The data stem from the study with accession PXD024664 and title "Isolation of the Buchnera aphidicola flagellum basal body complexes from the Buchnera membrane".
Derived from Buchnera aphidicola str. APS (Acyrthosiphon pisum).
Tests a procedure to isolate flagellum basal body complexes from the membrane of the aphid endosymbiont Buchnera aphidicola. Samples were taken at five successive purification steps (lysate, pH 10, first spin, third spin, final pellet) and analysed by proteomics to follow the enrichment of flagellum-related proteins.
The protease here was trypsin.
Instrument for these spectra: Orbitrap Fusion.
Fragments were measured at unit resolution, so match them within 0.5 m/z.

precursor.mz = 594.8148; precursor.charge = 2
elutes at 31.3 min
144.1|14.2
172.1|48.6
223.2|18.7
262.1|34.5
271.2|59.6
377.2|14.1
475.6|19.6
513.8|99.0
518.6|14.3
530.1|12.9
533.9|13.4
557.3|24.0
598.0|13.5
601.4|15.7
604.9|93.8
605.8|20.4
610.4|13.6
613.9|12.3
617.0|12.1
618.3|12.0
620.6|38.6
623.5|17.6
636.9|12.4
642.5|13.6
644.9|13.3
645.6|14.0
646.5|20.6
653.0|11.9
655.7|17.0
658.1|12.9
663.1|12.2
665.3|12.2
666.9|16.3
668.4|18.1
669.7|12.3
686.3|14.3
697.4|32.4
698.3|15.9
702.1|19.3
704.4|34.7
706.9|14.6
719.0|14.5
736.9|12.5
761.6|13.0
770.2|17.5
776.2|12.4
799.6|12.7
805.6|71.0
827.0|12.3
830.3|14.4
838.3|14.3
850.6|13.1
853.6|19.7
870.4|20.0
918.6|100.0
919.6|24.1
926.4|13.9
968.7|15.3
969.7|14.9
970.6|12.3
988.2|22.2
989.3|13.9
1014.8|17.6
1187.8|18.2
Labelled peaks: a2 = 144.1 | b2 = 172.1 | y2 = 262.1 | b3 = 271.2 | y3 = 377.2 | b7 = 697.4 | b7+i = 698.3 | y6 = 704.4 | y7 = 805.6 | y8 = 918.6 | y8+i = 919.6
Candidate peptides:
#1 NGVLTVIDDSR - high
PTMs: none; Chemical formula: C49H85N15O19; Monoisotopic mass: 1187.6146 Da; Mass error: +0.4 ppm; Share of listed intensity explained: 31%; Bonds covered: 7 of 10; From protein: Sulfate adenylyltransferase subunit 2 (cysD, P57499); Location: 220-230; Neutral mass: 1187.615 Da; Order not shown by the fragments: N1-G2, V6-I7, S10-R11